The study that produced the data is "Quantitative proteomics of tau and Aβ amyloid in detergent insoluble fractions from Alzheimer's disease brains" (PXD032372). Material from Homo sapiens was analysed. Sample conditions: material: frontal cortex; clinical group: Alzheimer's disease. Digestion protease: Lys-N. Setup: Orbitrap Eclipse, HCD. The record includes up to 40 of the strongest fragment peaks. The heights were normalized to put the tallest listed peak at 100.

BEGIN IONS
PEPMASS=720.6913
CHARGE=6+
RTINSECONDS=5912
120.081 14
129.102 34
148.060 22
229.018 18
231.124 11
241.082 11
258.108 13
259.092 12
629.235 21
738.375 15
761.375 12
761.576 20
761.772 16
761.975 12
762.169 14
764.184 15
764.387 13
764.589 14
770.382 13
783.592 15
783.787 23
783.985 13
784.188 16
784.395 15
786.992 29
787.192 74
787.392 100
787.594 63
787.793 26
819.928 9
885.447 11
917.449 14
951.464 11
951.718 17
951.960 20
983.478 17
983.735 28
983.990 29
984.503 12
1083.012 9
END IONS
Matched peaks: 148.060 y1; 770.382 b14++; 984.503 b18++; 258.108 y2-H2O; 259.092 y2-NH3; 1083.012 y19-NH3++; 761.375 b14-H2O++; 120.081 F immonium
Best hit: KHEGFERDLAALGDKVNSLGETAERLIQSHPESAEDLQE (60%)
Observed mass: 4318.104 Da